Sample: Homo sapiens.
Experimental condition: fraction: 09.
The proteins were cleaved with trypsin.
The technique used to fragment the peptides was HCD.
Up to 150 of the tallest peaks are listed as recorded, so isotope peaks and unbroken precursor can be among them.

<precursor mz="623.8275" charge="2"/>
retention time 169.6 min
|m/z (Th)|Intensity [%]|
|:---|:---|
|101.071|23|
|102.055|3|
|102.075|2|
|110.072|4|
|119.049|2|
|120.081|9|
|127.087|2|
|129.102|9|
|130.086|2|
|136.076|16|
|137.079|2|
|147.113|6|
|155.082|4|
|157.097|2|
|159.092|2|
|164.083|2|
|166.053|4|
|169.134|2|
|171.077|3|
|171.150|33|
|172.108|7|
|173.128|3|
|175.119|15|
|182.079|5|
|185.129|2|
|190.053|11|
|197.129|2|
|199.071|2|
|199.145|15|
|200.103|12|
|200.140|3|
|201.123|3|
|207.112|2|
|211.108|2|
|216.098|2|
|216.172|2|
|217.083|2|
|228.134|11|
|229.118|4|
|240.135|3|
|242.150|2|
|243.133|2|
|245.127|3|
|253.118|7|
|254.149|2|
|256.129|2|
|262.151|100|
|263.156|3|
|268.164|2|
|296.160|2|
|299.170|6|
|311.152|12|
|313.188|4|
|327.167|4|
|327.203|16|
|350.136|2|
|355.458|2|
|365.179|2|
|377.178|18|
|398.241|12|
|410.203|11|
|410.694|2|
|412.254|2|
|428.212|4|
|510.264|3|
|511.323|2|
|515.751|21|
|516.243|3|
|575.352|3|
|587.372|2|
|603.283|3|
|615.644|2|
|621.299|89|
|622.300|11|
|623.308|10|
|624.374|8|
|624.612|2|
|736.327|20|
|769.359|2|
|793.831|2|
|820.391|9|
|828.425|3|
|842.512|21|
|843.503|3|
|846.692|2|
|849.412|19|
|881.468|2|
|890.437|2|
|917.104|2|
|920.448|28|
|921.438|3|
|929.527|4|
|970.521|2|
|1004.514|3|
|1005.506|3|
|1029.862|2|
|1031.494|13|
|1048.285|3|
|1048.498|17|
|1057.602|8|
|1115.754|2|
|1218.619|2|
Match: VVQALDPFN[+0.9840]SR
Match probability: 99%
Mods: deamidation on N9
Chemical formula: C55H87N15O18
Precursor error: +4.1 ppm
Bond coverage: 8 of 10
Protein's organism: Homo sapiens
Measured neutral mass: 1245.640 Da
What each peak is: 262.151 y2 | 621.299 y5 | 171.150 a2 | 920.448 y8 | 101.071 immonium Q | 515.751 y9-H2O^2 | 736.327 y6 | 849.412 y7 | 377.178 y3 | 1048.498 y9 | 327.203 b3 | 199.145 b2 | 175.119 y1 | 200.103 int(QA) | 398.241 b4 | 311.152 y5^2 | 228.134 int(VQ) | 622.300 y5 iso1 | 120.081 immonium F | 172.108 int(QA-CO) | 299.170 int(VQA) | 229.118 int(LD) | 313.188 int(QAL) | 428.212 int(QALD) | 603.283 y5-H2O | 201.123 int(LD-CO) | 200.140 int(VQ-CO) | 245.127 y2-NH3 | 263.156 y2 iso1 | 516.243 y9-NH3^2 | 412.254 int(VQAL) | 350.136 int(FN[+0.9840]S) | 511.323 b5 | 185.129 int(AL) | 102.075 immonium Q iso1